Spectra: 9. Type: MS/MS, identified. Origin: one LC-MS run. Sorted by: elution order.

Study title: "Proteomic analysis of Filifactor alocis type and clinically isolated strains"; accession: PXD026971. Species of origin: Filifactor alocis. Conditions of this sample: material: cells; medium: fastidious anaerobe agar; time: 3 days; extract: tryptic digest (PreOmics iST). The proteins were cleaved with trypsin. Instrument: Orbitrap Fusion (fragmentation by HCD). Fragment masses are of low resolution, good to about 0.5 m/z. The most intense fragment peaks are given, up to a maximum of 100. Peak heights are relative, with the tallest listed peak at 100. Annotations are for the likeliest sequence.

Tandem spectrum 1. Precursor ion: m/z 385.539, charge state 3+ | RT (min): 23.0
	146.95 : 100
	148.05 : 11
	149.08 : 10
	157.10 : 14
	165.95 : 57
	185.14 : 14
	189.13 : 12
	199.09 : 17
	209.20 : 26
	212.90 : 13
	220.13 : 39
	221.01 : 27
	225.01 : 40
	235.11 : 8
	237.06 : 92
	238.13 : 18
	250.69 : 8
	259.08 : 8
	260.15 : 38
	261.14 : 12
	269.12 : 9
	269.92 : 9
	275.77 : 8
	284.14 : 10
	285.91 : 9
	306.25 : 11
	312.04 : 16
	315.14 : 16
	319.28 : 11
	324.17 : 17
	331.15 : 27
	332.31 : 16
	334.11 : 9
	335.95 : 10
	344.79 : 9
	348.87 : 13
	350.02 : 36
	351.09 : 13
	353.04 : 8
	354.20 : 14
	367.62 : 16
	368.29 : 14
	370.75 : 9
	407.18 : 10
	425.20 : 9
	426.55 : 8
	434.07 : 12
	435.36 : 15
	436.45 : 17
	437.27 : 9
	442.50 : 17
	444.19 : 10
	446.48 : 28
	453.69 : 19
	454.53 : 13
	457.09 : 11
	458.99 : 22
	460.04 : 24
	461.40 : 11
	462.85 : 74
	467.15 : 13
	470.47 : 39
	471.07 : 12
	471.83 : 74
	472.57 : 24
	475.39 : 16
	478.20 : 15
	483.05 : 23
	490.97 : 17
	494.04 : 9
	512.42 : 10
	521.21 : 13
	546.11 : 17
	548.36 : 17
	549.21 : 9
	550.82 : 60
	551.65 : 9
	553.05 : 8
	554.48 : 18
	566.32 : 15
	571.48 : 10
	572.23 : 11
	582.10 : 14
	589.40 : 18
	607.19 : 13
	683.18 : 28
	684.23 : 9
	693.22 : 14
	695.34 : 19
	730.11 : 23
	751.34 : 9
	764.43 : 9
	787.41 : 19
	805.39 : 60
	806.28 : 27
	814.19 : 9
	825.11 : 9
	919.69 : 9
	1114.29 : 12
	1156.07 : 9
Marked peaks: 146.95 = y1; 260.15 = y2; 331.15 = y3; 165.95 = y3^2; 460.04 = y4; 805.39 = y7; 471.83 = y8^2; 521.21 = y9^2; 350.02 = b3; 566.32 = b5; 695.34 = b6; 462.85 = y8-18^2; 185.14 = a2; 806.28 = y7+i
Candidates:
1) IVHSEEEAIK (0.99)
Bonds covered: 8 of 9 | From protein: Tyrosine--tRNA ligase (tyrS, D6GTT6)

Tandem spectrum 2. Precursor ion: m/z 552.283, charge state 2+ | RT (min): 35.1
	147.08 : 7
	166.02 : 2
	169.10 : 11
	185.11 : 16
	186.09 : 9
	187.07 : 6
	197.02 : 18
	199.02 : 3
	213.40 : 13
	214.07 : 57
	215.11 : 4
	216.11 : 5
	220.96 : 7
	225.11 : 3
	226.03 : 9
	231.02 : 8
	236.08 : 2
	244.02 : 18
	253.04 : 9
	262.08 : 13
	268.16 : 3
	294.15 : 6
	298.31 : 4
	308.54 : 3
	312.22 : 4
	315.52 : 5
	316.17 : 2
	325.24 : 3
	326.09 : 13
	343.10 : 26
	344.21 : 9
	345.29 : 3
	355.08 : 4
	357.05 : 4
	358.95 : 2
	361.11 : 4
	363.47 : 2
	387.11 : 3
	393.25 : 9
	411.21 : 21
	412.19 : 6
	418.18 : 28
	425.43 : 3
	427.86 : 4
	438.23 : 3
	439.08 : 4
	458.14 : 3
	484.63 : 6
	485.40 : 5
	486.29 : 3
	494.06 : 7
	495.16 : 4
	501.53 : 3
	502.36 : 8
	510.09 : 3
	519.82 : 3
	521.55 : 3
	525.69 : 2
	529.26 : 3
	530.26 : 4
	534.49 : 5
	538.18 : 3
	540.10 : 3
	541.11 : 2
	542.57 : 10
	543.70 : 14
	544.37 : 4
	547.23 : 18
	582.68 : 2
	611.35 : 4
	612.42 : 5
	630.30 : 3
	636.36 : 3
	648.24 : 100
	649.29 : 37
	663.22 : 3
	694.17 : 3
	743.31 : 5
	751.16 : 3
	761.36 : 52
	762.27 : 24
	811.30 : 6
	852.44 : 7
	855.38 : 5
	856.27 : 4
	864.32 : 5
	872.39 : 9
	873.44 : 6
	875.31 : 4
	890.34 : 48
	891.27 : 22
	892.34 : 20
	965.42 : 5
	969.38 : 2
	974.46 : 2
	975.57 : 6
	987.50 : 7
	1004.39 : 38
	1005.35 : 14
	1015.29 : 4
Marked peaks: 147.08 = y1; 262.08 = y2; 361.11 = y3; 418.18 = y4; 547.23 = y5; 648.24 = y6; 761.36 = y7; 890.34 = y8; 1004.39 = y9; 214.07 = b2; 343.10 = b3; 244.02 = y2-18; 630.30 = y6-18; 872.39 = y8-18; 197.02 = b2-17; 326.09 = b3-17; 438.23 = b4-18; 439.08 = b4-17; 649.29 = y6+i; 762.27 = y7+i; 891.27 = y8+i; 1005.35 = y9+i
Candidates:
1) VNEITEGVDK (0.99)
Bonds covered: 9 of 9 | From protein: Aspartate carbamoyltransferase (pyrB, D6GQ16)

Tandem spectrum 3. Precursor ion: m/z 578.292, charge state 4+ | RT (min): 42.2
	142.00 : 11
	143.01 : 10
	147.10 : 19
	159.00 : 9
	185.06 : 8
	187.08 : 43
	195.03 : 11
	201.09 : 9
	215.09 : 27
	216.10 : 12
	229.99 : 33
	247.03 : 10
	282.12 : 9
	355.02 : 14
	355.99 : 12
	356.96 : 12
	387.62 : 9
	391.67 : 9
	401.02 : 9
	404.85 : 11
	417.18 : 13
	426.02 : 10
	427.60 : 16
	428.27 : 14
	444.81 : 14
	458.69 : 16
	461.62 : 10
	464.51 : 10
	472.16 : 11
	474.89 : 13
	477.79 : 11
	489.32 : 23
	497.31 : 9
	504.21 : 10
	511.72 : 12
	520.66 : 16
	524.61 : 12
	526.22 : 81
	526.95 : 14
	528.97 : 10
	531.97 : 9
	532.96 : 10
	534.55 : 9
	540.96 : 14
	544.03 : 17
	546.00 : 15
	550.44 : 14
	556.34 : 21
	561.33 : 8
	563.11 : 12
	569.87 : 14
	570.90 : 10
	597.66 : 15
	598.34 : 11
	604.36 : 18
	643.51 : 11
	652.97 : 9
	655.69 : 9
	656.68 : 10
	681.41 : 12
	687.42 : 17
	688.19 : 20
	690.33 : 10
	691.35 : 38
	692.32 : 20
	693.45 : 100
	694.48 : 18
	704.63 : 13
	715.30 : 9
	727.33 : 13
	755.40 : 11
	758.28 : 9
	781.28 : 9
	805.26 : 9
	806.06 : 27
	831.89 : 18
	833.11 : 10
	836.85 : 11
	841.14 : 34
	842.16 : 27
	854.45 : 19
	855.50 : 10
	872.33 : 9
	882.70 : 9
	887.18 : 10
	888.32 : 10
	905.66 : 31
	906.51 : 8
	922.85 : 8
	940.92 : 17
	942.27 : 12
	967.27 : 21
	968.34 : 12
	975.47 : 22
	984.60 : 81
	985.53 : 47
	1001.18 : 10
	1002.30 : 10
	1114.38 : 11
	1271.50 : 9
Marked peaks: 147.10 = y1; 489.32 = y4; 604.36 = y5; 691.35 = y6; 854.45 = y7; 704.63 = y12^2; 841.14 = y15^2; 905.66 = y16^2; 940.92 = y17^2; 984.60 = y18^2; 215.09 = b2; 520.66 = b10^2; 187.08 = a2; 692.32 = y6+i; 855.50 = y7+i
Candidates:
1) ITQSAEATTHSTDLYSDTLKK (0.99)
Bonds covered: 12 of 20 | From protein: 2,4-diaminopentanoate dehydrogenase C-terminal domain-containing protein (HMPREF0389_01077, D6GQV1)

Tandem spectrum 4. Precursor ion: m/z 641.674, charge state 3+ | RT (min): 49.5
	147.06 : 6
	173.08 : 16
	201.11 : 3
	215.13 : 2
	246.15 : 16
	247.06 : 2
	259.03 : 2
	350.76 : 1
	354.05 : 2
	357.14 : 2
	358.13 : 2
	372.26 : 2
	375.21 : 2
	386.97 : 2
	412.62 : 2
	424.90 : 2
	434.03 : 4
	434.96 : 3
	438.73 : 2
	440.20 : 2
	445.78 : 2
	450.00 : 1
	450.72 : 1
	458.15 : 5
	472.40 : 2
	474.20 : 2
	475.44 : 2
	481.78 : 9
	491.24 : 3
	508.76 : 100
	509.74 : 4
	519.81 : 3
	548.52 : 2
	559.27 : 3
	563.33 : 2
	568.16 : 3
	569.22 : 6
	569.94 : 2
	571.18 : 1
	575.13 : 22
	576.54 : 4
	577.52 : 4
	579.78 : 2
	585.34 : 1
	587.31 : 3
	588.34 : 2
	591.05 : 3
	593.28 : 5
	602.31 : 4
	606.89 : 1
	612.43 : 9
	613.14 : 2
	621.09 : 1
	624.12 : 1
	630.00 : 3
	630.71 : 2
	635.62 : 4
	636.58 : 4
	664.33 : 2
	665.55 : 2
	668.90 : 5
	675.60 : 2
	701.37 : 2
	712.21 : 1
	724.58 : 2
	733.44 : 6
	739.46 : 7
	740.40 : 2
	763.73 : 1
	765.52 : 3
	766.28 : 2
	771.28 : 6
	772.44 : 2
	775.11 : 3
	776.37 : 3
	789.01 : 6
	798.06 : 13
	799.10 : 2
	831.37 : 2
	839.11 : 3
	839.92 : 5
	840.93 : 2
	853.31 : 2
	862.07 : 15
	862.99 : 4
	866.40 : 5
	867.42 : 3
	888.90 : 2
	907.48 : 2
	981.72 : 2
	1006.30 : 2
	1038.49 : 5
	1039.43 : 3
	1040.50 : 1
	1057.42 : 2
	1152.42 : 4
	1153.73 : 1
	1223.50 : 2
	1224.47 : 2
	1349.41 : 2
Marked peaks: 147.06 = y1; 246.15 = y2; 375.21 = y3; 602.31 = y5; 765.52 = y6; 866.40 = y7; 491.24 = y8^2; 1038.49 = y9; 519.81 = y9^2; 612.43 = y11^2; 668.90 = y12^2; 733.44 = y13^2; 798.06 = y14^2; 862.07 = y15^2; 575.13 = y15^3; 201.11 = b2; 458.15 = b4; 587.31 = b5; 771.28 = b7; 1057.42 = b10; 357.14 = y3-18; 173.08 = a2; 772.44 = b7+i
Candidates:
1) SLKEELANGDTYKVEVK (0.99)
Bonds covered: 14 of 16 | From protein: Copper amine oxidase domain protein (HMPREF0389_01225, D6GSY8)

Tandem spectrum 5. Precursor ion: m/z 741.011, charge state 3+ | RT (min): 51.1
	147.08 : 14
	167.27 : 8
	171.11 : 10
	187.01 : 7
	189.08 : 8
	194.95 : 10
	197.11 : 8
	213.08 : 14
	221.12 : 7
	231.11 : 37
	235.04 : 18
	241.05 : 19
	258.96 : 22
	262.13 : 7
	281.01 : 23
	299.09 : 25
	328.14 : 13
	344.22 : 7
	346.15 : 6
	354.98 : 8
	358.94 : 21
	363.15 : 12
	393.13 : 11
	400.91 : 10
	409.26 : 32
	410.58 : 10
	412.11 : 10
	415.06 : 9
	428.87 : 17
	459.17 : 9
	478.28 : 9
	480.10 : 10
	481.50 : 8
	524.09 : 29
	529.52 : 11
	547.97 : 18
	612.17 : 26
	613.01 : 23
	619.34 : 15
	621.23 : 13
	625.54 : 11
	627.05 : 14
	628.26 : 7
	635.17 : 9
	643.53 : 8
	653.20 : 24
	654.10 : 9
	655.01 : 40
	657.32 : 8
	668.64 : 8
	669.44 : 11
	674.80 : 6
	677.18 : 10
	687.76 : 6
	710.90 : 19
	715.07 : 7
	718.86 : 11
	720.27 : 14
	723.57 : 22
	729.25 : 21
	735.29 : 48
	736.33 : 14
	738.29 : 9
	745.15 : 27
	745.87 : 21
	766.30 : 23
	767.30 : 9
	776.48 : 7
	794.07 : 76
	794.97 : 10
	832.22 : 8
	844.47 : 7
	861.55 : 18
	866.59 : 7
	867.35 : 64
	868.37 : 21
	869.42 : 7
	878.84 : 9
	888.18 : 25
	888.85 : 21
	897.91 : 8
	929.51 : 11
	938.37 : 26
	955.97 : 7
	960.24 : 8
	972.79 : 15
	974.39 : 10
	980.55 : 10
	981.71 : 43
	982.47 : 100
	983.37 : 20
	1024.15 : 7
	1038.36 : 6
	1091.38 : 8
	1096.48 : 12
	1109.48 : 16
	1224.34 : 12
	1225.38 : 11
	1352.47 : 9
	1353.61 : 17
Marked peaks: 147.08 = y1; 262.13 = y2; 409.26 = y3; 524.09 = y4; 653.20 = y5; 766.30 = y6; 867.35 = y7; 1109.48 = y9; 794.07 = y13^2; 844.47 = y14^2; 888.18 = y15^2; 938.37 = y16^2; 981.71 = y17^2; 655.01 = y17^3; 258.96 = b2; 346.15 = b3; 635.17 = b6; 621.23 = b11^2; 1091.38 = y9-18; 241.05 = b2-18; 897.91 = b16-18^2; 231.11 = a2; 980.55 = b17^2 or y8; 735.29 = p-18^3; 654.10 = y5+i; 767.30 = y6+i; 868.37 = y7+i
Candidates:
1) EESTSTPHKDEITIEDFDK (0.99)
Bonds covered: 14 of 18 | From protein: Methionine--tRNA ligase (metG, D6GRZ5)

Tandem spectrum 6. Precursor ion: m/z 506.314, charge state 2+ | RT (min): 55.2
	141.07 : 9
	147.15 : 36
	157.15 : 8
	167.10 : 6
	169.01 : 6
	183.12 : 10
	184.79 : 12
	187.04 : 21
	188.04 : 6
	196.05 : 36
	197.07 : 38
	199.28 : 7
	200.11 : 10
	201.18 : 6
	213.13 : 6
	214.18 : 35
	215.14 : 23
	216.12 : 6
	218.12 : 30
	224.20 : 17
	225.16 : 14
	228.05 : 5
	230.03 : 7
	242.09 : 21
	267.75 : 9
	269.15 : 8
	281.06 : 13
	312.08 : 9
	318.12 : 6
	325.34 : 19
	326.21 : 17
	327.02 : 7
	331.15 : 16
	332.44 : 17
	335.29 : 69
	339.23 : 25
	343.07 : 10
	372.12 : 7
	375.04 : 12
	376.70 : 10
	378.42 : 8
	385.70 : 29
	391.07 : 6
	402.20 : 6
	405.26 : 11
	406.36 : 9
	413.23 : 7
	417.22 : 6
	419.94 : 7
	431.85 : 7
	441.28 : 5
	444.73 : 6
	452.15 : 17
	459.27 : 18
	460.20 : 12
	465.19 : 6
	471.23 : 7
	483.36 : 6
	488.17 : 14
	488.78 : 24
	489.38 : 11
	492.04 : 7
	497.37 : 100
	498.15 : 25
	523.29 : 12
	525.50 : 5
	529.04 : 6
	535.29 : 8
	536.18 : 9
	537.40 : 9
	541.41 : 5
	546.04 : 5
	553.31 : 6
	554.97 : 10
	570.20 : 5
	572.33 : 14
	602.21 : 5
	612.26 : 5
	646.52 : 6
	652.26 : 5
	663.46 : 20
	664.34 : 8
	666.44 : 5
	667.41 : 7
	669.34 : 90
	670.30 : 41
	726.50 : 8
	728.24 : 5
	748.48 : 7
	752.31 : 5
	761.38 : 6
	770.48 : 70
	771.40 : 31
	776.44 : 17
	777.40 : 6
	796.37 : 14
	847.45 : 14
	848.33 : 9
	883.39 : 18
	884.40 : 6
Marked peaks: 147.15 = y1; 218.12 = y2; 331.15 = y3; 459.27 = y4; 572.33 = y5; 669.34 = y6; 335.29 = y6^2; 770.48 = y7; 385.70 = y7^2; 242.09 = b2; 343.07 = b3; 553.31 = b5; 200.11 = y2-18; 441.28 = y4-18; 224.20 = b2-18; 535.29 = b5-18; 776.44 = b7-18; 847.45 = b8-18; 214.18 = a2; 497.37 = p-18^2; 670.30 = y6+i; 771.40 = y7+i; 848.33 = b8-18+i
Candidates:
1) QLTPLQIAK (0.99)
Bonds covered: 7 of 8 | From protein: ATP-grasp domain-containing protein (HMPREF0389_00597, D6GPH7)

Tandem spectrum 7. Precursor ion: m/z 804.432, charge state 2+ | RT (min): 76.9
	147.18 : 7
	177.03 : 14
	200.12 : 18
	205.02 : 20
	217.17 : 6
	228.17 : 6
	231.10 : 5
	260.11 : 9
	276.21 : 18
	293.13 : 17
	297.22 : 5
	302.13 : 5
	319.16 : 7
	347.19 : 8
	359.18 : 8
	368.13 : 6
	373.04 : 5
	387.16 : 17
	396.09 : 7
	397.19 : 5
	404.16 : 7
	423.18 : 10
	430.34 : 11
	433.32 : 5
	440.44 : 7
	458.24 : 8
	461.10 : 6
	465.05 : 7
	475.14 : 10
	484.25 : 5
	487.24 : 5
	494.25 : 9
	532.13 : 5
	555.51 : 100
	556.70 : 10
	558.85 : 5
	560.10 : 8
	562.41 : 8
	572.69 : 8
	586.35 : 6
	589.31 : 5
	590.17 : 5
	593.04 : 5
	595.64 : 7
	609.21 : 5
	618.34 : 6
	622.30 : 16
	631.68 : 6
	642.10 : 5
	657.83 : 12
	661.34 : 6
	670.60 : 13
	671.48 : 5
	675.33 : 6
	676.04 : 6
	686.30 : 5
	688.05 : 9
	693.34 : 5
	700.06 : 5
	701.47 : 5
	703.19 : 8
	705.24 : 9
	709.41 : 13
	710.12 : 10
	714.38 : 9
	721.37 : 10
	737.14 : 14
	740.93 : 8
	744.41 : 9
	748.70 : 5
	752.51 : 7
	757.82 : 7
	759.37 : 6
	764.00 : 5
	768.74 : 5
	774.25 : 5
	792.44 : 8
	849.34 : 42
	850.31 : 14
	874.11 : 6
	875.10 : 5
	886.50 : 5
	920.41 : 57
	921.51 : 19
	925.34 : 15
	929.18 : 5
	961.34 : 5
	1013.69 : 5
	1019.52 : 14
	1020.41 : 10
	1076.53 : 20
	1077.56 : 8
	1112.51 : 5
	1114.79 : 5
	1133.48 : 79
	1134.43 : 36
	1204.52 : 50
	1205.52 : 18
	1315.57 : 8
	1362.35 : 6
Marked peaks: 147.18 = y1; 260.11 = y2; 423.18 = y3; 494.25 = y4; 622.30 = y5; 721.37 = y6; 792.44 = y7; 849.34 = y8; 920.41 = y9; 1019.52 = y10; 1076.53 = y11; 1133.48 = y12; 1204.52 = y13; 205.02 = b2; 276.21 = b3; 404.16 = b4; 475.14 = b5; 532.13 = b6; 589.31 = b7; 759.37 = b9; 1315.57 = y14-17; 387.16 = b4-17; 458.24 = b5-17; 177.03 = a2; 850.31 = y8+i; 921.51 = y9+i; 1020.41 = y10+i; 1077.56 = y11+i; 1134.43 = y12+i; 1205.52 = y13+i
Candidates:
1) GFAQAGGVAGAVQAYIK (0.99)
Bonds covered: 15 of 16 | From protein: 4Fe-4S binding domain protein (HMPREF0389_01130, D6GSP3)

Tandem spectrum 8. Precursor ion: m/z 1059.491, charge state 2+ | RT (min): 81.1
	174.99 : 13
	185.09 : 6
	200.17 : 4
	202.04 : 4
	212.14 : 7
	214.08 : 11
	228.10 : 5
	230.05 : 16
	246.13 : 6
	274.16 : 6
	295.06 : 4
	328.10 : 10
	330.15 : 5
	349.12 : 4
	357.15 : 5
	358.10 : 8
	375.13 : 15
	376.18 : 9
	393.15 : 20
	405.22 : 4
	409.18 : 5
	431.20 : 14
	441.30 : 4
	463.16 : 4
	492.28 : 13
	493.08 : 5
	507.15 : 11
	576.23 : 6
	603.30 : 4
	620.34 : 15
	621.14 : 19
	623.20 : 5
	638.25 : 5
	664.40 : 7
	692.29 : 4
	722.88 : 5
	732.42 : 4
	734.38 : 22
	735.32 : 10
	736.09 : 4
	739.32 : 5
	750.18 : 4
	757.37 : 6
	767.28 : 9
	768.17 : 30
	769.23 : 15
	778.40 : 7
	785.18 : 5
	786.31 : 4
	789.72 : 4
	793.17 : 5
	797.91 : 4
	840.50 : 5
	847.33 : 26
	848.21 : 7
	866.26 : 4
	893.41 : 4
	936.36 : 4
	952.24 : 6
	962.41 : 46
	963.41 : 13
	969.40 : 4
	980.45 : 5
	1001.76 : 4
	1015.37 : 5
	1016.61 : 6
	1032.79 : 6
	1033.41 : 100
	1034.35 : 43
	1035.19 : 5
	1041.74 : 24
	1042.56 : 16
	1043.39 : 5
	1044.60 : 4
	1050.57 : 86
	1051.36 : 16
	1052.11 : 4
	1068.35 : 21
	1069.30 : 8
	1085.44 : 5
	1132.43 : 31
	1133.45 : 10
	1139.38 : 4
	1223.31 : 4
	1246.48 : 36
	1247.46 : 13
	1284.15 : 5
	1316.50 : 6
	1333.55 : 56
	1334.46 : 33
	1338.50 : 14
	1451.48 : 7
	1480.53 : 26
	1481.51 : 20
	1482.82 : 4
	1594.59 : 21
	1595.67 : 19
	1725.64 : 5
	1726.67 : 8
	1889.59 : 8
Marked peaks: 174.99 = y1; 274.16 = y2; 405.22 = y3; 492.28 = y4; 620.34 = y5; 734.38 = y6; 847.33 = y7; 962.41 = y8; 1033.41 = y9; 1132.43 = y10; 1246.48 = y11; 1333.55 = y12; 1594.59 = y14; 797.91 = y14^2; 1725.64 = y15; 230.05 = b2; 393.15 = b3; 638.25 = b5; 785.18 = b6; 1085.44 = b9; 603.30 = y5-17; 1015.37 = y9-18; 1316.50 = y12-17; 212.14 = b2-18; 375.13 = b3-18; 507.15 = b4-17; 621.14 = b5-17; 767.28 = b6-18; 768.17 = b6-17; 969.40 = b8-17; 1068.35 = b9-17; 1139.38 = b10-17; 202.04 = a2; 757.37 = a6; 1480.53 = y13 or b13-18; 1050.57 = p-18^2; 493.08 = y4+i; 735.32 = y6+i; 769.23 = b6-17+i; 848.21 = y7+i; 963.41 = y8+i; 1034.35 = y9+i; 1069.30 = b9-17+i; 1133.45 = y10+i; 1247.46 = y11+i; 1334.46 = y12+i; 1595.67 = y14+i
Candidates:
1) QTYMNFSNVADLNQSMVR (0.99)
Bonds covered: 16 of 17 | From protein: Type IV pilus assembly protein PilM (HMPREF0389_00416, D6GS60)

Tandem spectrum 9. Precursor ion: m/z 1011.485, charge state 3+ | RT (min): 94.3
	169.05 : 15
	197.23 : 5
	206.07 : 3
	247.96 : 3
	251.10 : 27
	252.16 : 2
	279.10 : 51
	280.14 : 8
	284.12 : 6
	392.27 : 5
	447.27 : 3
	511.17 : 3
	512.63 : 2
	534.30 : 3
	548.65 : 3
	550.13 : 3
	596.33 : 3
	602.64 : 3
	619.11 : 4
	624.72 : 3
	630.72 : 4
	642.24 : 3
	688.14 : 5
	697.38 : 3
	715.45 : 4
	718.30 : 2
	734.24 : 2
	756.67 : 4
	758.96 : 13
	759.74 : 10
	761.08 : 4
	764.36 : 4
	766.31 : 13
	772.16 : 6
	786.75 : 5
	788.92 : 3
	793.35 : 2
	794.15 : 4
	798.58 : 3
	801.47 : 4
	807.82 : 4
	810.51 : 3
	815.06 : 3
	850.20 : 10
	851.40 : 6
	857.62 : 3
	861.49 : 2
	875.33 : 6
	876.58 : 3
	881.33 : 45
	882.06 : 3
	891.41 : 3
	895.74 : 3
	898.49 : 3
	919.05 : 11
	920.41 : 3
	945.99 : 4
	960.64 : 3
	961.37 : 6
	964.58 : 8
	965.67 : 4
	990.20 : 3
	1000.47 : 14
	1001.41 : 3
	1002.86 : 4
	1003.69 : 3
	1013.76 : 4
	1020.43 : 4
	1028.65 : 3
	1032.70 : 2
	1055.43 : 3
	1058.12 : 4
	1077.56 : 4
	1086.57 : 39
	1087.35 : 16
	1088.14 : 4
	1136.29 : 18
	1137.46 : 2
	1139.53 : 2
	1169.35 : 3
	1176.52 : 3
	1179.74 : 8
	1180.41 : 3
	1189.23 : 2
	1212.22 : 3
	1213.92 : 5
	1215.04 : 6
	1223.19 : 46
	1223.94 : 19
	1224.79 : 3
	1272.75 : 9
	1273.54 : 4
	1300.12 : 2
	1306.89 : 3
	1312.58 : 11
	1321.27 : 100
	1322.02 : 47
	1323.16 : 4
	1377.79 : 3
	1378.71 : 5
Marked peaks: 447.27 = y4; 534.30 = y5; 697.38 = y6; 961.37 = y8; 891.41 = y15^2; 1000.47 = y17^2; 1058.12 = y18^2; 1086.57 = y19^2; 1136.29 = y20^2; 1179.74 = y21^2; 1223.19 = y22^2; 1272.75 = y23^2; 1321.27 = y24^2; 881.33 = y24^3; 1377.79 = y25^2; 919.05 = y25^3; 279.10 = b2; 392.27 = b3; 861.49 = b8; 251.10 = a2; 1312.58 = y24-17^2 or y24-18^2
Candidates:
1) MFIPVSSVGDAFGLTRDYDYTYSQATK (0.99)
Bonds covered: 14 of 26 | From protein: Copper amine oxidase domain protein (HMPREF0389_01225, D6GSY8)